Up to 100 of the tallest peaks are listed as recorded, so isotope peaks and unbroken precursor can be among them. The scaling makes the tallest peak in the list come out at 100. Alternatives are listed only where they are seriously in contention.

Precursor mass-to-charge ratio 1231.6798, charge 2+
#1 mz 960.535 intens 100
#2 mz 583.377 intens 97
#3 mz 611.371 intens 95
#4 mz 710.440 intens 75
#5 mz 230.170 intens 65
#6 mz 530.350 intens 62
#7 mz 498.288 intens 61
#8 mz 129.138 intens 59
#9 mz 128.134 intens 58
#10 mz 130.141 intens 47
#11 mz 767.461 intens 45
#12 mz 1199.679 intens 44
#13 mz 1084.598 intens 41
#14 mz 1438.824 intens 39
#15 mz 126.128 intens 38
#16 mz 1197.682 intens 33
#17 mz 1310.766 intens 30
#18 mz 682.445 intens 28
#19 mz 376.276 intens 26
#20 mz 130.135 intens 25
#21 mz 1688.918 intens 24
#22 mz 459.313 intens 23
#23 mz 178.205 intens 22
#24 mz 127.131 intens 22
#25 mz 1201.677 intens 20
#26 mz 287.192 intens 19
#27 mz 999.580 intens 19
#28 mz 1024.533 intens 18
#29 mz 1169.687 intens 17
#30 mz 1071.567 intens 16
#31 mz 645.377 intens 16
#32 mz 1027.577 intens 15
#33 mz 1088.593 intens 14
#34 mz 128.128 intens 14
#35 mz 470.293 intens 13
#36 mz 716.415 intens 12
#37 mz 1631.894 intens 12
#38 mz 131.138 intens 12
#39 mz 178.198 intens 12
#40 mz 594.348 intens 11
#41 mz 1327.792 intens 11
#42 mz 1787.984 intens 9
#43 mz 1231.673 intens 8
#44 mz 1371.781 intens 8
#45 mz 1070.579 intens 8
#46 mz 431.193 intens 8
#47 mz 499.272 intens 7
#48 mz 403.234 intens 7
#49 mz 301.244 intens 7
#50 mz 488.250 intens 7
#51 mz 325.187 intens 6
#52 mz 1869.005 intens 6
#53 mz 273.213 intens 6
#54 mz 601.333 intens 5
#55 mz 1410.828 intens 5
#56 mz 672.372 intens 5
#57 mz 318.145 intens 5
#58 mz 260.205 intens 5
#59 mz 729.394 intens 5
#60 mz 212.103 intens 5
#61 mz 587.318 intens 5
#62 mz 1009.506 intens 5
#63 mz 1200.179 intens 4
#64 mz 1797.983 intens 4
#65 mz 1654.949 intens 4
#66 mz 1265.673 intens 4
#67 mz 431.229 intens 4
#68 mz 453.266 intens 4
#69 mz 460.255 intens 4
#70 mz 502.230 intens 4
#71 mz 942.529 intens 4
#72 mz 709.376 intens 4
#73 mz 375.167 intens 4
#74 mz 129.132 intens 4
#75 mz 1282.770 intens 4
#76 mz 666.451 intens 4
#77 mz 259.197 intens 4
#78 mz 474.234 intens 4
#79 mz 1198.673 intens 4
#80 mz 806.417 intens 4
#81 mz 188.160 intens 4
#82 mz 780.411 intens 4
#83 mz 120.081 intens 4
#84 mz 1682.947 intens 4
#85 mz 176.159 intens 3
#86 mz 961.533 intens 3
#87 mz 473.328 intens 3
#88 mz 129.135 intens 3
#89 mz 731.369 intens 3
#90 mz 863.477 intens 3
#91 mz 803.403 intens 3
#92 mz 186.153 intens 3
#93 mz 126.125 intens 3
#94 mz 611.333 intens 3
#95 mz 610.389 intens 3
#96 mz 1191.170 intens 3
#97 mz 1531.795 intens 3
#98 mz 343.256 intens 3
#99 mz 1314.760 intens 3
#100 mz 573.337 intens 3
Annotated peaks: y1 +K(tmt) = 376.276; y3 +AM(ox) = 594.348; y4 +D = 709.376; y5 +A = 780.411; y7 +PF = 1024.533; y9 +LQ = 1265.673; y18++ = 1088.593; b1 +(tmt)-G = 287.192; b3 +PN = 498.288; b4 +I = 611.371; b5 +V = 710.440; b6 +G = 767.461; b8 +PY = 1027.577; b9 +G = 1084.598; b10 +I = 1197.682; b11 +L = 1310.766; b12 +Q = 1438.824; b14 +PF = 1682.947; b16 +AD = 1869.005; y2-CH4SO = 459.313; y3-CH4SO = 530.350; y4-CH4SO = 645.377; y5-CH4SO = 716.415; y6-CH4SO = 863.477; y7-CH4SO = 960.535; y9-CH4SO = 1201.677; y10-CH4SO = 1314.760; y11-CH4SO = 1371.781; y13-CH4SO = 1631.894; y14-CH4SO = 1688.918; y15-CH4SO = 1787.984; a1 = 259.197; a3 = 470.293; a4 = 583.377; a5 = 682.445; a8 = 999.580; a10 = 1169.687; a11 = 1282.770; a12 = 1410.828; a14 = 1654.949; precursor-CH4SO++ = 1199.679; precursor++ = 1231.673; int(GPY) = 318.145; int(PNI) = 325.187; int(GPYG) = 375.167; int(PFAD) = 431.193; int(PYGI) = 431.229; int(PFADA) = 502.230; int(PYGILQ) = 672.372; Imm-F = 120.081; cleaved tag = 230.170; reporter ion = 126.125; reporter ion = 126.128; reporter ion = 127.131; reporter ion = 128.128; reporter ion = 128.134; reporter ion = 129.132; reporter ion = 129.135; reporter ion = 129.138; reporter ion = 130.135; reporter ion = 130.141; reporter ion = 131.138; y7-CH4SO iso1 = 961.533; precursor-CH4SO++ iso1 = 1200.179
Putative peptide: (tmt)-GPNIVGPYGILQPFADAM(ox)K(tmt), probability 99%
Calculated monoisotopic mass: 2461.3445 Da
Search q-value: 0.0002
Residues whose order the peaks leave open: P2-N3, P7-Y8, P13-F14, A17-M18

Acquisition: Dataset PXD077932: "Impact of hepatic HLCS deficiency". The biological source of the sample is Mus musculus. Digestion of the proteins employed trypsin. Recorded with HCD fragmentation (instrument: Orbitrap Fusion Lumos).